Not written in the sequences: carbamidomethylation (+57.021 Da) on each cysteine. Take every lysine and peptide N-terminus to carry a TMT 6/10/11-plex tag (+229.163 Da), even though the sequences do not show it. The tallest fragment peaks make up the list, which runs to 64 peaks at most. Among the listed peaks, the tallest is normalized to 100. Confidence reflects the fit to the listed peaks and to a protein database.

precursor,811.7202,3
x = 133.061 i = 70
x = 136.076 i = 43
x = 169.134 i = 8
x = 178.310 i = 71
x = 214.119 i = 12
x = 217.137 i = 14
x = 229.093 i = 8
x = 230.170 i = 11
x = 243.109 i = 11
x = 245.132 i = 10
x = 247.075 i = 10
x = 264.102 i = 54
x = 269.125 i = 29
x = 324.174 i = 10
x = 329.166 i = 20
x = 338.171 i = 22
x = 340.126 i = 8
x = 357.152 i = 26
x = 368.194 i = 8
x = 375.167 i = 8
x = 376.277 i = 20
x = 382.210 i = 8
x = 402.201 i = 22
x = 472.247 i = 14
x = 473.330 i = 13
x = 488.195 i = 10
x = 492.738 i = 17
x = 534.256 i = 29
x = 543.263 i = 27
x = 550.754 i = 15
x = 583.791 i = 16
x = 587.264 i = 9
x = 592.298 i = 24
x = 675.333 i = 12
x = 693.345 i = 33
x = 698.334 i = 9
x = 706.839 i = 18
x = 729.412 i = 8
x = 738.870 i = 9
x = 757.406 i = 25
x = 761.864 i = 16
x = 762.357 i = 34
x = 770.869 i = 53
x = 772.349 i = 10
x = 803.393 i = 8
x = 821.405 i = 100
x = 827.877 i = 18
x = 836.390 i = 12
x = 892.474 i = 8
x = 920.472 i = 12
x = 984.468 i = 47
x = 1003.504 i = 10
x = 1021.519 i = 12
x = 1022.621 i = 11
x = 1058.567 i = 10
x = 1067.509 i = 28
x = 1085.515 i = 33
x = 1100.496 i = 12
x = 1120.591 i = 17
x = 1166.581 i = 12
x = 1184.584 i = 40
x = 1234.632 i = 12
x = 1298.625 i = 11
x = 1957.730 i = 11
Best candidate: M(ox)GGTTQYTVNNQMVNATLMN (very likely, 90%)
Modified residues: oxidation on M1
Precursor mass error: +2.1 ppm
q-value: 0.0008
Order not fixed by the main ion series: M1-T4, N11-L18
Peaks accounted for: 821.41 (b6), 133.06 (y1), 264.10 (y2), 984.47 (b7), 136.08 (imm(Y)), 1184.58 (b9), 1085.52 (b8), 693.35 (b5), 1067.51 (b8-18), 357.15 (NNQ internal), 757.41 (b6-64), 592.30 (b4), 1120.59 (b9-64), 1166.58 (b9-18), 1021.52 (b8-64), 920.47 (b7-64), 1234.63 (b10-64), 675.33 (b5-18), 1298.63 (b10), 230.17 (cleaved tag), 247.08 (y2-17), 488.20 (NNQM internal), 803.39 (b6-18)

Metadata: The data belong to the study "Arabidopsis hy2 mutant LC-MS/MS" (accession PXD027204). Sample: Arabidopsis thaliana. The sample: strain: Col-4; material: seedlings; genotype: wild type; medium: half-strength Murashige and Skoog, 1% sucrose, agar; fraction: 5. Peptides were produced with trypsin as the protease. How were the spectra acquired? On Orbitrap Fusion Lumos, using HCD.